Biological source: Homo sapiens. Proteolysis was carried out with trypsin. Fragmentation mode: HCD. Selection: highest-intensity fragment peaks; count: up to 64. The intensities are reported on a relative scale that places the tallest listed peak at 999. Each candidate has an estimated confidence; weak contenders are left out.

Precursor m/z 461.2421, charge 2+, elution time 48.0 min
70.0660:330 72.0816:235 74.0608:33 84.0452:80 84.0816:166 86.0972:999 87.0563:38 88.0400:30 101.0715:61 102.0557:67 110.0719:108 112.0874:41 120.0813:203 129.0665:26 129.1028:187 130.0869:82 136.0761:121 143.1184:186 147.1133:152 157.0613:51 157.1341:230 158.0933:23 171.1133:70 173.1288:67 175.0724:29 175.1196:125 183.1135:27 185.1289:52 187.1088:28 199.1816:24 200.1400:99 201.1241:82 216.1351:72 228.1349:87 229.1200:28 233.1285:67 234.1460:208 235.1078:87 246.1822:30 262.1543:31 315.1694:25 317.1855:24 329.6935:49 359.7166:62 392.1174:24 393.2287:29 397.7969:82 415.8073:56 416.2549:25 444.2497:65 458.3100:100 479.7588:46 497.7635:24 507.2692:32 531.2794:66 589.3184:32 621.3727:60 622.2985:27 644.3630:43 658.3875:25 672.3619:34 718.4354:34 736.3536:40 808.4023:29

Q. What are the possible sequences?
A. LSVDNAFR, 99%

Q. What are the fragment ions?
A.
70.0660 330 ?
72.0816 235 Imm-V
74.0608 33 ?
84.0452 80 ?
84.0816 166 ?
86.0972 999 Imm-L/I
87.0563 38 Imm-N
88.0400 30 Imm-D
101.0715 61 ?
102.0557 67 ?
110.0719 108 ?
112.0874 41 Imm-R-17
120.0813 203 Imm-F
129.0665 26 ?
129.1028 187 ?
130.0869 82 ?
136.0761 121 ?
143.1184 186 ?
147.1133 152 ?
157.0613 51 ?
157.1341 230 ?
158.0933 23 y1-17
171.1133 70 ?
173.1288 67 a2
175.0724 29 ?
175.1196 125 y1
183.1135 27 b2-18
185.1289 52 ?
187.1088 28 ?
199.1816 24 ?
200.1400 99 ?
201.1241 82 b2
216.1351 72 ?
228.1349 87 ?
229.1200 28 ?
233.1285 67 ?
234.1460 208 ?
235.1078 87 ?
246.1822 30 ?
262.1543 31 ?
315.1694 25 ?
317.1855 24 ?
329.6935 49 ?
359.7166 62 ?
392.1174 24 ?
393.2287 29 y3
397.7969 82 ?
415.8073 56 ?
416.2549 25 ?
444.2497 65 ?
458.3100 100 ?
479.7588 46 ?
497.7635 24 ?
507.2692 32 y4
531.2794 66 ?
589.3184 32 ?
621.3727 60 ?
622.2985 27 y5
644.3630 43 ?
658.3875 25 ?
672.3619 34 ?
718.4354 34 ?
736.3536 40 ?
808.4023 29 y7

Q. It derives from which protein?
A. Microtubule-actin cross-linking factor 1, isoforms 1/2/3/4/5 (MACF1, Q9UPN3), residues 2521 to 2528.

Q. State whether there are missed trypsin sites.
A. Zero.